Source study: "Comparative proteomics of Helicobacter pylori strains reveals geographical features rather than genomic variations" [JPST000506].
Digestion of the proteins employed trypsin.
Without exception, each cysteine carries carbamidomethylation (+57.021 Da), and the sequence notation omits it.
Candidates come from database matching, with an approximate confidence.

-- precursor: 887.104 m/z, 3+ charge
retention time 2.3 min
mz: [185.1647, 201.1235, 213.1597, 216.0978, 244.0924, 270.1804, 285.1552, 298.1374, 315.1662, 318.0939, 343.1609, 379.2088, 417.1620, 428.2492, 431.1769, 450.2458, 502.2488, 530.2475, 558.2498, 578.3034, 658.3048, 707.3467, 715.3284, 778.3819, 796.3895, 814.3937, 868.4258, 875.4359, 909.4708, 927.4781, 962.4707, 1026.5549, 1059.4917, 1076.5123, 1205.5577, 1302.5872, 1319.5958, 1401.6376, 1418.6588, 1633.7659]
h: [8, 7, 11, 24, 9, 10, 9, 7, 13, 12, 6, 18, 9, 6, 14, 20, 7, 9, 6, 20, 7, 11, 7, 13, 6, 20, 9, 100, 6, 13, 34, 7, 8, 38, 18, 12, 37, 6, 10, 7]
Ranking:
  LSDDVQGVLVSQVNENSPAEQAGFR (prob. 99%)
PTMs: none | Elemental formula: C112H179N33O42 | Matched intensity: 95% | Cleavages seen: 19 of 24 | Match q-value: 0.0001 | Measured neutral mass: 2658.290 Da | Residues the ladder does not order: L1-S2, S11-Q12, G23-R25
Peaks accounted for: 185.1647 [int(VL-CO)] | 201.1235 [b2] | 213.1597 [int(VL)] | 216.0978 [int(SQ)] | 244.0924 [int(NE)] | 270.1804 [int(GVL)] | 285.1552 [int(VQG)] | 298.1374 [b3-H2O] | 315.1662 [int(VSQ)] | 318.0939 [int(SDD)] | 343.1609 [int(DVQ)] | 379.2088 [y3] | 417.1620 [int(SDDV)] | 428.2492 [int(LVSQ)] | 431.1769 [b4] | 450.2458 [y4] | 502.2488 [a5] | 530.2475 [b5] | 578.3034 [y5] | 658.3048 [b6] | 707.3467 [y6] | 715.3284 [b7] | 778.3819 [y7] | 796.3895 [b8-H2O] | 814.3937 [b8] | 875.4359 [y8] | 909.4708 [b9-H2O] | 927.4781 [b9] | 962.4707 [y9] | 1026.5549 [b10] | 1059.4917 [y10-NH3] | 1076.5123 [y10] | 1205.5577 [y11] | 1319.5958 [y12] | 1401.6376 [y13-NH3] | 1418.6588 [y13] | 1633.7659 [y15]